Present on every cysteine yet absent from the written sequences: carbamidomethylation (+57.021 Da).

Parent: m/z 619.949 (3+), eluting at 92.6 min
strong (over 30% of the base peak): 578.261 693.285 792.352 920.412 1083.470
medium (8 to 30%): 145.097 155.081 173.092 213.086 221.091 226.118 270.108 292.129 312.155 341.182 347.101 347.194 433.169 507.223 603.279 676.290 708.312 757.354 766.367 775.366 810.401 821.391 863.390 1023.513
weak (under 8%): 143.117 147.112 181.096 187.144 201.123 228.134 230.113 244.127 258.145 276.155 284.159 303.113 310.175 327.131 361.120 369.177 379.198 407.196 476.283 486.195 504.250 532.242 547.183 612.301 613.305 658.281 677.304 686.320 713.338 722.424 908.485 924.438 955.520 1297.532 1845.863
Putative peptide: ATAYGPDVYGAVDACAEK
Confidence: 99%
Not ruled out: -
Chemical formula: C80H120N20O29S | Calculated mass: 1856.8251 Da | Matched intensity: 79% | Bonds covered: 14 of 17 | Observed mass: 1856.825 Da
What each peak is: 145.097 a2+ | 147.112 y1+ | 155.081 b2-H2O+ | 173.092 b2+ | 213.086 internal PD | 221.091 internal YG | 226.118 b3-H2O+ | 228.134 internal GAV | 244.127 b3+ | 258.145 y2-H2O+ | 270.108 internal GPD | 276.155 y2+ | 292.129 internal AYG | 303.113 internal ACA | 312.155 internal PDV | 347.101 internal DAC | 347.194 y3+ | 361.120 internal CAE | 369.177 internal GPDV | 379.198 a4+ | 407.196 b4+ | 433.169 internal YGPD | 507.223 y4+ | 532.242 internal PDVYG | 578.261 y5+ | 603.279 internal PDVYGA | 658.281 b7-H2O+ | 676.290 b7+ | 693.285 y6+ | 757.354 b8-H2O+ | 775.366 b8+ | 792.352 y7+ | 863.390 y8+ | 920.412 y9+ | 1083.470 y10+

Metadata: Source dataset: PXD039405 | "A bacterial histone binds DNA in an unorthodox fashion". Recorded for this sample: organism: Bdellovibrio bacteriovorus; material: cells; extract: whole cell extract; method: Q Exactive, HCD, 120 min gradient. Protease for the digest: trypsin. Fragmentation = HCD.